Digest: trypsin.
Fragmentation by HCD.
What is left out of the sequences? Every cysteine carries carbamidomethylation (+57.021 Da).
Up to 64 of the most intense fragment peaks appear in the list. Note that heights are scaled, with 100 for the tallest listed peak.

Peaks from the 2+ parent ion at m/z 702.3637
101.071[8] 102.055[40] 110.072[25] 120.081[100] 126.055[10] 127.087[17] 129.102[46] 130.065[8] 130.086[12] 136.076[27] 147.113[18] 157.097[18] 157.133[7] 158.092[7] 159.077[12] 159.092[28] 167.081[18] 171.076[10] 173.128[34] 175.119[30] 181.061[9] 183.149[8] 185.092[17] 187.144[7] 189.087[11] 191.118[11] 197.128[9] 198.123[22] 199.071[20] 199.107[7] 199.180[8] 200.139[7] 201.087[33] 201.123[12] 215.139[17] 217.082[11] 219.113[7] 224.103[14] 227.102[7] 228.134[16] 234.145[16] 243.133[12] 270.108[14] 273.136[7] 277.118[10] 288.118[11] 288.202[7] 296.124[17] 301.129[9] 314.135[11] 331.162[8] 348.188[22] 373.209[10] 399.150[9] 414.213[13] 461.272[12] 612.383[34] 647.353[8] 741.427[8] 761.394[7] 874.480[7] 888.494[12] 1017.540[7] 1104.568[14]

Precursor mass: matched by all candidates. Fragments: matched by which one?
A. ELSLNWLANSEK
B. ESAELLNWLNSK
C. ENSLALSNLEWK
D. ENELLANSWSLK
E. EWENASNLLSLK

B

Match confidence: confident, 99%
Assignments: 129.10: y1-H2O+; 102.06: a1+; 159.09: immonium W; 348.19: y3+; 199.07: b2-H2O+; 147.11: y1+; 234.15: y2+; 270.11: b3-H2O+; 414.21: internal LNW; 461.27: y4+; 130.09: y1-NH3+; 189.09: a2+; 288.12: b3+; 217.08: b2+; 399.15: b4-H2O+; 331.16: y3-NH3+; 647.35: y5+; 761.39: y6+; 874.48: y7+
Probable co-eluting peptide: SLPSEFEPINLR (2+), giving 175.12: y1+; 201.12: b2+; 288.20: y2+; 612.38: y5+; 741.43: y6+; 888.49: y7+; 1017.54: y8+; 1104.57: y9+